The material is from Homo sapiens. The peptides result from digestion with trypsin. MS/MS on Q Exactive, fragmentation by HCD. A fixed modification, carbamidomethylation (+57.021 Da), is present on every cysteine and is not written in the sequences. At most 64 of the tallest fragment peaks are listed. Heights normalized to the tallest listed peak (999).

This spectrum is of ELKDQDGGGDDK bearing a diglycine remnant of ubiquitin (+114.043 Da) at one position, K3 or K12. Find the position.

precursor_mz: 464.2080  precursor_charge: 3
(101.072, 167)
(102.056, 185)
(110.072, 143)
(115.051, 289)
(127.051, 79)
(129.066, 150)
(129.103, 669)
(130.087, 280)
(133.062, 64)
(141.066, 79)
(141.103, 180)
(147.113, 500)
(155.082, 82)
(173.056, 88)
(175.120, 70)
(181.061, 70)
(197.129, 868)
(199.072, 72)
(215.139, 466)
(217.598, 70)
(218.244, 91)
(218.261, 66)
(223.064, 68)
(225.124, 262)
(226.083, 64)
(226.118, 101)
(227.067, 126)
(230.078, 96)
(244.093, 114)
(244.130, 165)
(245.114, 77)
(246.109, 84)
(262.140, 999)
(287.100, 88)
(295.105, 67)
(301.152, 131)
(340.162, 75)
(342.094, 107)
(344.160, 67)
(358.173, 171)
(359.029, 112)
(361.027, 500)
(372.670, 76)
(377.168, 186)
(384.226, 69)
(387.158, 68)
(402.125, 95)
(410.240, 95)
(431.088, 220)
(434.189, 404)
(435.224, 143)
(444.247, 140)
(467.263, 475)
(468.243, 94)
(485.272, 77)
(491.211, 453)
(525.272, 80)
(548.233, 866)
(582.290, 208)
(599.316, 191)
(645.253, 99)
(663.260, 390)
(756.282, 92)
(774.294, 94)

Site = K3; peptide = ELK[GG]DQDGGGDDK. Localization to K3 is in line with y1 at 147.113, y2 at 262.140 and y4 at 434.189; localization to K12 is not.

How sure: confident, 99%
Explained peaks: {"immonium Q": 101.07, "a1": 102.06, "internal-GG": 115.05, "y1-H2O": 129.10, "y1-NH3": 130.09, "y1": 147.11, "internal-DG": 173.06, "a2": 215.14, "y4++": 217.60, "b2-H2O": 225.12, "internal-DGG": 230.08, "internal-DQ": 244.09, "y2-H2O": 244.13, "y2-NH3": 245.11, "y5++": 246.11, "y2": 262.14, "internal-DGGG": 287.10, "internal-K[GG]D": 358.17, "y3": 377.17, "y8-H2O++": 387.16, "y4": 434.19, "b3-H2O": 467.26, "b3-NH3": 468.24, "b3": 485.27, "y5": 491.21, "y6": 548.23, "b4-H2O": 582.29, "internal-LK[GG]DQ": 599.32, "y7-H2O": 645.25, "y7": 663.26, "y8-NH3": 774.29}